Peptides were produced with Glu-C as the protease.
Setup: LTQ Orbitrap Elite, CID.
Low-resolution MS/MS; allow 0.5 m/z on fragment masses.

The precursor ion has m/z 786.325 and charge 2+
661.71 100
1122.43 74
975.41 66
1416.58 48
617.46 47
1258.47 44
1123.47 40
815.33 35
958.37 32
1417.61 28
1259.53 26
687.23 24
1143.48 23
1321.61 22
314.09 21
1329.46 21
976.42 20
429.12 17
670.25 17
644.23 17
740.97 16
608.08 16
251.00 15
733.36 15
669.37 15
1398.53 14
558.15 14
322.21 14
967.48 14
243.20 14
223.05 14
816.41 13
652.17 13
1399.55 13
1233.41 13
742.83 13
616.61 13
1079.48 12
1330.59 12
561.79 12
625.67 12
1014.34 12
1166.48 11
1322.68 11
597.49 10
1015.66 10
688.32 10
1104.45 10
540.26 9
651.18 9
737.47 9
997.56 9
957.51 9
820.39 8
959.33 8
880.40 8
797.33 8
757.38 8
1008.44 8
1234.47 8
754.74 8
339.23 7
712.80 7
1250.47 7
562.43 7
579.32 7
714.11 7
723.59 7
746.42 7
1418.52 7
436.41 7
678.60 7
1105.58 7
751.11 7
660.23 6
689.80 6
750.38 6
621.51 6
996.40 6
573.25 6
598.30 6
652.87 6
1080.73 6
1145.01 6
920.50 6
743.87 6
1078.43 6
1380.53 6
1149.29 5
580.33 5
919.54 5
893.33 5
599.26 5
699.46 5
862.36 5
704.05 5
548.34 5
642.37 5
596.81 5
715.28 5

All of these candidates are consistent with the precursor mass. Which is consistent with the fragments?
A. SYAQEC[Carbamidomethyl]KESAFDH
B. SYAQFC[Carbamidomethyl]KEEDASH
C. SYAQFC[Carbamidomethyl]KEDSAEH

(B)
b and y ions matched to peaks: 13 for A, 23 for B and 18 for C.

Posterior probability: 99%
Peak annotations:
a2+	223.05
y2+	243.20
b2+	251.00
y3+	314.09
b3+	322.21
y4+	429.12
y5-H2O+	540.26
y5+	558.15
y9++	561.79
b5-H2O+	579.32
y10++	625.67
y11++	661.71
y6+	687.23
y6+ 13C	688.32
y12++	742.83
b6+	757.38
y7-H2O+	797.33
y7+	815.33
y7+ 13C	816.41
y8-NH3+	958.37
y8-NH3+ 13C	959.33
y8+	975.41
y8+ 13C	976.42
b8-H2O+	996.40
b8+	1014.34
y9-H2O+	1104.45
y9-H2O+ 13C	1105.58
y9+	1122.43
y9+ 13C	1123.47
b9+	1143.48
y10-NH3+	1233.41
y10-NH3+ 13C	1234.47
y10+	1250.47
b10+	1258.47
b10+ 13C	1259.53
y11+	1321.61
y11+ 13C	1322.68
b11+	1329.46
b11+ 13C	1330.59
b12-H2O+	1398.53
b12+	1416.58
b12+ 13C	1417.61